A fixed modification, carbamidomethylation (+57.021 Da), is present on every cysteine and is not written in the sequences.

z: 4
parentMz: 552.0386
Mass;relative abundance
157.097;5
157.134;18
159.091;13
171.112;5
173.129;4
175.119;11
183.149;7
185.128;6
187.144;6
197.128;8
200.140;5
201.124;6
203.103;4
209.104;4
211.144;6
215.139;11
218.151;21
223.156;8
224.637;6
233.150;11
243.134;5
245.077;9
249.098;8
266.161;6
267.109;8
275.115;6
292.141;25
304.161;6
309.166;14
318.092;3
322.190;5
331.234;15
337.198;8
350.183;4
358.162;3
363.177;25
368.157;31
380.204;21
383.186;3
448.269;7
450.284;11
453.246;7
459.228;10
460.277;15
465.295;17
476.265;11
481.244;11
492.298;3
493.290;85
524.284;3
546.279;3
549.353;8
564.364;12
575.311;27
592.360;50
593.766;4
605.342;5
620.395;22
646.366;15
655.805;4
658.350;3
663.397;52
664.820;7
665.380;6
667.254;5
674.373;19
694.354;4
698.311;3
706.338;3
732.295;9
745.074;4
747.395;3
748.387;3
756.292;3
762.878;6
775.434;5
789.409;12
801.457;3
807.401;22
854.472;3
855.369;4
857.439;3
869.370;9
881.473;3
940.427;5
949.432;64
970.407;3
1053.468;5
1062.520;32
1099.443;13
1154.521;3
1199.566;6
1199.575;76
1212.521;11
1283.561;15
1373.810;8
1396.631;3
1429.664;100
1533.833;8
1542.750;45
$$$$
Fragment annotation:
218.151	y(2)
331.234	y(3)
460.277	y(4)
575.311	y(5)
674.373	y(6)
789.409	y(7)
949.432	y(8)
1062.520	y(9)
1199.575	y(10)
664.820	y(11)++
1429.664	y(12)
1542.750	y(13)
807.401	y(14)++
309.166	b(2)
380.204	b(3)
493.290	b(4)
592.360	b(5)
663.397	b(6)
200.140	y(2)-H2O
201.124	y(2)-NH3
655.805	y(11)-H2O++
706.338	y(12)-H2O++
762.878	y(13)-H2O++
292.141	b(2)-NH3
363.177	b(3)-NH3
476.265	b(4)-NH3
646.366	b(6)-NH3
465.295	a(4)
564.364	a(5)
157.134	int. AI-CO
171.112	int. VA
185.128	int. AI
187.144	int. IT-CO
197.128	int. IT-H2O
209.104	int. HA
215.139	int. IT
243.134	int. EL
245.077	int. DE
249.098	int. EH-H2O
267.109	int. EH
322.190	int. HAI
358.162	int. DEL
368.157	int. TEH
481.244	int. ITEH
Match: K[Carbamyl]HAIVAITEHICDVDELAK
Confidence: 0.80
Close rivals: [Carbamyl]-KHAIVAITEHICDVDELAK 0.10
The site of the modification is ambiguous.
Measured neutral mass: 2204.125 Da

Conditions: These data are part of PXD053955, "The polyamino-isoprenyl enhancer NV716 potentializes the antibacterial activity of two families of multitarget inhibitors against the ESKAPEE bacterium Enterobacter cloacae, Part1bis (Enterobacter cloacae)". The sample analysed here came from Enterobacter cloacae. Sample conditions: strain: ATCC 23355; material: cell lysate; extract: streptavidin enrichment of click-labelled proteins. Peptides were generated by digestion with trypsin. Acquisition was done on Q Exactive Plus. These are deconvoluted peaks, so an ion of higher charge, the precursor included, can appear at its 1+ m/z.